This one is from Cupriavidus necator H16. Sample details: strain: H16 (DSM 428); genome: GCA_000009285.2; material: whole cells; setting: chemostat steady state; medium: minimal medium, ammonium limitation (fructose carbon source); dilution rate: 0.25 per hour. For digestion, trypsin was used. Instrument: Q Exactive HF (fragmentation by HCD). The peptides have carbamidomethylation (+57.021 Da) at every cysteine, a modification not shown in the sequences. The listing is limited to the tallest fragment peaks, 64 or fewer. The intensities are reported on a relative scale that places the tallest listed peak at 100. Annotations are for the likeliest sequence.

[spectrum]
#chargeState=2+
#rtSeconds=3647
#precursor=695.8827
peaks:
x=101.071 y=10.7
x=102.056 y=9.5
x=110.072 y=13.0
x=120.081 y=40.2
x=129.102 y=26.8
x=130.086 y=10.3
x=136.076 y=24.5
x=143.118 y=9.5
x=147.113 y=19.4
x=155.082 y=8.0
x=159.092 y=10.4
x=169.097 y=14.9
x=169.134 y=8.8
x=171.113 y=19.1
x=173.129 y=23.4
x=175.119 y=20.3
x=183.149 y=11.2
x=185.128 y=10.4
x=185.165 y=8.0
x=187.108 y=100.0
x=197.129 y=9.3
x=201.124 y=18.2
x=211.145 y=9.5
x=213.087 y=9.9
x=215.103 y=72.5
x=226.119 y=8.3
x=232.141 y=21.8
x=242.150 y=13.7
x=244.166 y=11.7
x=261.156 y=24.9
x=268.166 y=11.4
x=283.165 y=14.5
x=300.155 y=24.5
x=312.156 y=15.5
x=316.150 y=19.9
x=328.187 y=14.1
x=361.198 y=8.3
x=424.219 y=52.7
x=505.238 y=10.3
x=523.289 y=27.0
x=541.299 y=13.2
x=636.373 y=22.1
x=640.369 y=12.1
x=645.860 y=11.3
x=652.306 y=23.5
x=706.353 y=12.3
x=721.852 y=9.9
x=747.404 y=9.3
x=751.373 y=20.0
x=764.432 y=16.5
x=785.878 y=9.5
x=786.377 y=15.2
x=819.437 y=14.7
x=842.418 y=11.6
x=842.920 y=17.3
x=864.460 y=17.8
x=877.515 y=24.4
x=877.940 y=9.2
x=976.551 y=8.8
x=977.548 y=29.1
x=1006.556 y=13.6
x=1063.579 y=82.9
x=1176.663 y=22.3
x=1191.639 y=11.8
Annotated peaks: 147.11 = y1, 261.16 = y2, 424.22 = y3, 523.29 = y4, 636.37 = y5, 764.43 = y6, 877.52 = y7, 1006.56 = y8, 1063.58 = y9, 1176.66 = y10, 215.10 = b2, 328.19 = b3, 129.10 = y1-H2O, 130.09 = y1-NH3, 747.40 = y6-NH3, 187.11 = a2, 143.12 = IG-CO internal, 171.11 = IG internal, 242.15 = LQ internal, 300.16 = IGE internal, 101.07 = Q immonium, 102.06 = E immonium, 136.08 = Y immonium
Interpretation: N(deam)VIGELQLVYNK, fairly high
Elemental formula: C63H103N15O20 | Mass error: +0.3 ppm | Intensity explained: 53% | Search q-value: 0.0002 | From protein: ATP synthase gamma chain (atpG, Q0K5M6) | Protein positions: 260-271 | Species: Cupriavidus necator | Neutral mass: 1389.751 Da